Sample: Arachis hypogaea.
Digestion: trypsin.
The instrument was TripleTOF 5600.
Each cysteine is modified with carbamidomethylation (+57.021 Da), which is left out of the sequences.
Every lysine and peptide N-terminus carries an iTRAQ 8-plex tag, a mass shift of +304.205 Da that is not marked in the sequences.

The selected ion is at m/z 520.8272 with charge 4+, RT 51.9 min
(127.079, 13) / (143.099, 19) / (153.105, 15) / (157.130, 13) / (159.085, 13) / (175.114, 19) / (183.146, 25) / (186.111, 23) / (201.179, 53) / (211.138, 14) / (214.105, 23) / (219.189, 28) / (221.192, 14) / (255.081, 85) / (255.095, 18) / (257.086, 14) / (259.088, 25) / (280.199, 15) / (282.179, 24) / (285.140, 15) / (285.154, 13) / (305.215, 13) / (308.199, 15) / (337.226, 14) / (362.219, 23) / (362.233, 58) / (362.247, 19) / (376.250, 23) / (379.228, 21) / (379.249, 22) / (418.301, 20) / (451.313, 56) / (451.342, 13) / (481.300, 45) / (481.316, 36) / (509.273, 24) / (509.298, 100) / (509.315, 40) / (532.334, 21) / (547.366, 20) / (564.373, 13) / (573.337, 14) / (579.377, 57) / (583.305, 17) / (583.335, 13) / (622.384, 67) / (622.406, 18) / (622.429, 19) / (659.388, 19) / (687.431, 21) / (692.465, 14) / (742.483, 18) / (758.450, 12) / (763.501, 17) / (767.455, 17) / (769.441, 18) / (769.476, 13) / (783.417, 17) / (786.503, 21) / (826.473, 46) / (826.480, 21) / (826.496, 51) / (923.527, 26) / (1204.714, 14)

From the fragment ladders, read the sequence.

The neutral mass of the precursor (m/z 520.8272, 4+) is 2079.280 Da.

Take water plus a proton (19.018) as the start and read the y series from the C-terminus:
y1 451.313: +432.295 = K(+304.21)
y(n) 579.377: +128.064 = perhaps Q, or A + G (order unknown)
y(n) 692.465: +113.088 = L/I
y(n) 763.501: +71.036 = A
Delta mass, final y ion to intact peptide (MH+): 1316.79 = a gap that this step does not resolve

Beginning at a proton (1.007), read the b ions from the N-terminus:
b1 362.233: +361.226 = G with the terminal +304.21
b2 509.298: +147.065 = F
b3 622.384: +113.086 = L/I
b4 769.441: +147.057 = F
b5 826.480: +57.039 = G
b6 923.527: +97.047 = P
b(n) 1204.714: +281.187 = a gap that this step does not resolve

Between the cleavages of b 1204.714 and y 763.501, by the precursor mass: 113.08 = L/I

Combined: GFLFGP<281.187>LAL<128.064>K. These steps give only the mass of each gap. L = Leu or Ile.

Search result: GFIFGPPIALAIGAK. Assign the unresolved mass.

The gap of 281.187 is PIA, calculated 281.174.
The gap of 128.064 is GA, calculated 128.059.
Total: 2079.271 Da calculated, 2079.280 Da from the precursor.

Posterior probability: 0.99
What each peak is:
int PIA 282.179
whole tag 305.215
int PPI 308.199
b1 362.233
y1 451.313
a2 481.300
b2 509.298
y3 579.377
b3 622.384
y4 692.465
y5 763.501
b4 769.441
y13(2+) 786.503
b5 826.480
b6 923.527
b9 1204.714